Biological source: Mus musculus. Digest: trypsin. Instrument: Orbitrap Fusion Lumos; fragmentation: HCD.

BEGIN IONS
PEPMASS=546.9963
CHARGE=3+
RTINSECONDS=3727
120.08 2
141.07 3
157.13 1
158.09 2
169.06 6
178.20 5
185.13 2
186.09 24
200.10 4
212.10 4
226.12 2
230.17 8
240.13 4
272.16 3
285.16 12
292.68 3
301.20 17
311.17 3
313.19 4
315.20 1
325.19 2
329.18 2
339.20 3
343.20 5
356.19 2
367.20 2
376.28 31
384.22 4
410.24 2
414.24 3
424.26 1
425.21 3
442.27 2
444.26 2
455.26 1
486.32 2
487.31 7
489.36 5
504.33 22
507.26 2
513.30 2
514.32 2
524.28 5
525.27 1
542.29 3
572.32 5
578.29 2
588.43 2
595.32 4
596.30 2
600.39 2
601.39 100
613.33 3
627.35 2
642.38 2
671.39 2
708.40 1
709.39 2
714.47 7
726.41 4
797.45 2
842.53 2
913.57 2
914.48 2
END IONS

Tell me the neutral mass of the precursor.
Neutral mass = 3 × (m/z − 1.00728) = 1637.967 Da.

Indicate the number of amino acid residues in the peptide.
14 residues in total.

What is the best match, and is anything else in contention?
ANVVASALAQIPQK(+229.16)
Conf.: near certain, 99%

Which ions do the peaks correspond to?
376.28 -> y1, 504.33 -> y2, 601.39 -> y3, 301.20 -> y3^2, 714.47 -> y4, 842.53 -> y5, 913.57 -> y6, 186.09 -> b2, 285.16 -> b3, 384.22 -> b4, 455.26 -> b5, 542.29 -> b6, 613.33 -> b7, 726.41 -> b8, 797.45 -> b9, 486.32 -> y2-H2O, 487.31 -> y2-NH3, 292.68 -> y3-NH3^2, 169.06 -> b2-NH3, 367.20 -> b4-NH3, 524.28 -> b6-H2O, 525.27 -> b6-NH3, 595.32 -> b7-H2O, 596.30 -> b7-NH3, 708.40 -> b8-H2O, 709.39 -> b8-NH3, 158.09 -> a2, 157.13 -> int AL-CO, 185.13 -> int AL, 200.10 -> int AQ, 226.12 -> int PQ, 272.16 -> int SAL, 313.19 -> int NVV, 329.18 -> int VASA, 339.20 -> int QIP, 343.20 -> int ASAL, 410.24 -> int AQIP, 230.17 -> tag ion

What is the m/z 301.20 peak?
m/z 301.20 is due to y3^2, that is, the last 3 residues (PQK), charge 2+.

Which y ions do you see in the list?
y1, y2, y3, y4, y5 and y6.

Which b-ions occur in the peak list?
b2, b3, b4, b5, b6, b7, b8 and b9.